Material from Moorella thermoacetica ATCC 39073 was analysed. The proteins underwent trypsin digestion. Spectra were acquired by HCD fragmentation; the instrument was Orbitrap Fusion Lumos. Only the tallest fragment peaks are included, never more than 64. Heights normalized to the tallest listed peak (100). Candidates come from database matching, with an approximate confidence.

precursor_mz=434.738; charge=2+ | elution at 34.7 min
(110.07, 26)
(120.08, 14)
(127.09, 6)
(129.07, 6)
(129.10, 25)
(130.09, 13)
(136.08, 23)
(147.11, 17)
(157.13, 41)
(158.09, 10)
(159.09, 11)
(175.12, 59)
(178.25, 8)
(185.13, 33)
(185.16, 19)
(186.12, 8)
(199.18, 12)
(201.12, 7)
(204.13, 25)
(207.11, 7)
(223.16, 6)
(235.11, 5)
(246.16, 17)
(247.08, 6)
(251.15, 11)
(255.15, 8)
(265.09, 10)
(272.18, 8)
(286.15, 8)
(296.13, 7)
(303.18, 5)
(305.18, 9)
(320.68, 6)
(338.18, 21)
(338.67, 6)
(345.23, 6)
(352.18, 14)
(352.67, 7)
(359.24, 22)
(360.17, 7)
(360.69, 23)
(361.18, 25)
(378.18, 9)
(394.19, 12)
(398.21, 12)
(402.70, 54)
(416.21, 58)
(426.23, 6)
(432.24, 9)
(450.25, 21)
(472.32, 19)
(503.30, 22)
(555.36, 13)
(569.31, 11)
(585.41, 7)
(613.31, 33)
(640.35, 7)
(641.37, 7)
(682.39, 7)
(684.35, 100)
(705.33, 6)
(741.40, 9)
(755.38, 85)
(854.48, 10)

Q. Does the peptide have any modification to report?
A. None.

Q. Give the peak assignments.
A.
y5: 684.35
y6: 755.38
y1: 175.12
a2: 157.13
b2: 185.13
y4: 613.31
Imm-Y: 136.08
y3: 450.25
Imm-F: 120.08
y1-NH3: 158.09
y2-NH3: 286.15
precursor-NH3^2+: 426.23
y2: 303.18

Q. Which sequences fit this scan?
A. IAAYFQR
How sure: confident, 99%